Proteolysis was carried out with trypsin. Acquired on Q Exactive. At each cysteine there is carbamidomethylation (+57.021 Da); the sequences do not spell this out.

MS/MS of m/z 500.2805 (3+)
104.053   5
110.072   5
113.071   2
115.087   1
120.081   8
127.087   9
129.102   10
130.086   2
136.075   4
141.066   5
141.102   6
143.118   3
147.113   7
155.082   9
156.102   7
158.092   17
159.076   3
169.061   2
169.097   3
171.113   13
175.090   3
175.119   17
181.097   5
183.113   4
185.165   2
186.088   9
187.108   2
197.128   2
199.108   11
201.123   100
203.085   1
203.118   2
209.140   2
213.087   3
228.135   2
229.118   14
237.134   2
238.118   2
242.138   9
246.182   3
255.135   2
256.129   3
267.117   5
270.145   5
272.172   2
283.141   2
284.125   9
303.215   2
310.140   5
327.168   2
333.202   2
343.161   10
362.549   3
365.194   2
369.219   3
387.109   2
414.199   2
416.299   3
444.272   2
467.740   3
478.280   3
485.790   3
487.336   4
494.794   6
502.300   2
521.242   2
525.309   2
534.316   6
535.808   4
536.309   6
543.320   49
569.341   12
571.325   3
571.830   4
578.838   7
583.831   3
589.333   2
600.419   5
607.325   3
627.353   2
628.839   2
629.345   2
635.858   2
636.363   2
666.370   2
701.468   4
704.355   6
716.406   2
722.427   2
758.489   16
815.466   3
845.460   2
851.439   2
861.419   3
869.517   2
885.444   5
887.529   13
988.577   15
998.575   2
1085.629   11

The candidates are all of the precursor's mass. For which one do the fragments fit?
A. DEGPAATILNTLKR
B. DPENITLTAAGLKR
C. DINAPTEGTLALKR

Answer: C

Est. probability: 0.99
Identified fragments: 141.066 is GT-H2O internal | 141.102 is AP-CO internal | 158.092 is y1-NH3 | 159.076 is GT internal | 169.097 is AP internal | 171.113 is PT-CO internal | 175.119 is y1 | 181.097 is PT-H2O internal | 186.088 is NA internal | 199.108 is PT internal | 201.123 is a2 | 228.135 is IN internal | 229.118 is b2 | 270.145 is APT internal | 283.141 is NAP internal | 303.215 is y2 | 343.161 is b3 | 414.199 is b4 | 416.299 is y3 | 444.272 is y8^2 | 485.790 is y9-H2O^2 | 487.336 is y4 | 494.794 is y9^2 | 534.316 is y10-H2O^2 | 543.320 is y10^2 | 578.838 is y11^2 | 600.419 is y5 | 627.353 is y12-NH3^2 | 635.858 is y12^2 | 636.363 is y12^2 isotope | 701.468 is y6 | 758.489 is y7 | 869.517 is y8-H2O | 887.529 is y8 | 988.577 is y9 | 1085.629 is y10